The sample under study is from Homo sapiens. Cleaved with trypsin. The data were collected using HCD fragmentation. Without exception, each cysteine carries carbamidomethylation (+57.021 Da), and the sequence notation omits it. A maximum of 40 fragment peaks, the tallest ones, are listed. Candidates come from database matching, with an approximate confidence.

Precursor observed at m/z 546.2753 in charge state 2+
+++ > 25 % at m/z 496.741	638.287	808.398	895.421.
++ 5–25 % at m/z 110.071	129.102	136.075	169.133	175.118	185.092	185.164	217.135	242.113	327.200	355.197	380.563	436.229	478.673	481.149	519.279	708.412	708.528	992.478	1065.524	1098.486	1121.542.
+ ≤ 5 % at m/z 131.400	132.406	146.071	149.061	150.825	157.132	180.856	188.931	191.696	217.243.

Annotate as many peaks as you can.
* 175.118 = y1 +R
* 436.229 = y3 +NF
* 638.287 = y5 +SD
* 808.398 = y7 +GI
* 895.421 = y8 +S
* 992.478 = y9 +P
* 496.741 = y9²⁺
* 169.133 = a2
* 185.092 = internal PS
* 242.113 = internal PSG
* 355.197 = internal PSGI

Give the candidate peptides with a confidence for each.
VPSGISDNFR [99%]

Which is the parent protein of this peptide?
Minichromosome maintenance domain-containing protein 2 (MCMDC2, Q4G0Z9), residues 279 to 288.

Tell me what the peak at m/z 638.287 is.
m/z 638.287: y5, the last 5 residues (SDNFR), charge 1+.